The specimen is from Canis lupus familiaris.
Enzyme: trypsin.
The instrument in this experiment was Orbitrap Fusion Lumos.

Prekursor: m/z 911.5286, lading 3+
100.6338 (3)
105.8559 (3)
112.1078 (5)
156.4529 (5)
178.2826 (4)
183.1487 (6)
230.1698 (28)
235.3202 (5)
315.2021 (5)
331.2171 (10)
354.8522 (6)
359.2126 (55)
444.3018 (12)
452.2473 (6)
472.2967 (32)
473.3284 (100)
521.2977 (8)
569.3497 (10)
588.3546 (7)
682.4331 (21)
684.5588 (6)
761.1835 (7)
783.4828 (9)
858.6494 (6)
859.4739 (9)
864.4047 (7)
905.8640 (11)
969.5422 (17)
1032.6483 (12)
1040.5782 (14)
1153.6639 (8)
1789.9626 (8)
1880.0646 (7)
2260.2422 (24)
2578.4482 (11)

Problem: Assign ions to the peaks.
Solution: 473.33 [y2], 588.35 [y3], 1032.65 [y5], 359.21 [b1], 472.30 [b2], 569.35 [b3], 682.43 [b4], 783.48 [b5], 969.54 [b7], 1040.58 [b8], 1153.66 [b9], 2260.24 [b17], 331.22 [a1], 444.30 [a2], 230.17 [whole tag]

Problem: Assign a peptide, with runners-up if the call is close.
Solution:
* [+229.1629]-ELPLTADALTFAEVSK[+229.1629]DPK[+229.1629] [99%]

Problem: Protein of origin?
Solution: Plakophilin-3 (A0A8C0Z4W3), residues 596 to 614; the same sequence is also encoded elsewhere (other genes: 2).

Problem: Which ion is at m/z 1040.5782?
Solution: The m/z 1040.5782 peak is b8, meaning the first 8 residues (ELPLTADA), charge 1+.